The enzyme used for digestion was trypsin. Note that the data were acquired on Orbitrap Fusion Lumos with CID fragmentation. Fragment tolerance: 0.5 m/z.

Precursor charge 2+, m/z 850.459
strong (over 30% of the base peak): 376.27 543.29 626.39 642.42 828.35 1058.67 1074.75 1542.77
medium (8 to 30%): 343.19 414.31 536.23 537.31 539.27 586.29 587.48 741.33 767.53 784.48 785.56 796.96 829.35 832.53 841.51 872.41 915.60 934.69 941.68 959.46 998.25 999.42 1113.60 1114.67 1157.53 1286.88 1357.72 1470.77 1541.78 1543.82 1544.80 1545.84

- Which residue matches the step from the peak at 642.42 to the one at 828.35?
  The spacing of 185.93 matches tryptophan (W), whose residue mass is 186.08.

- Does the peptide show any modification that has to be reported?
  Yes. Mods: a TMT 6/10/11-plex tag on the N-terminus and a TMT 6/10/11-plex tag on K10.

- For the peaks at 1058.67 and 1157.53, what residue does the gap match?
  Peak-to-peak difference 98.86; matches valine (V), residue mass 99.07.

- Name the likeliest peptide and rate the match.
  * [TMT6plex]-LAEVWMDSYK[TMT6plex], 99%

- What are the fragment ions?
  376.27: y1
539.27: y2
626.39: y3
741.33: y4
872.41: y5
1058.67: y6
1157.53: y7
1357.72: y9
343.19: b1
414.31: b2
543.29: b3
642.42: b4
828.35: b5
959.46: b6
841.51: precursor-H2O^2+
829.35: b5 isotope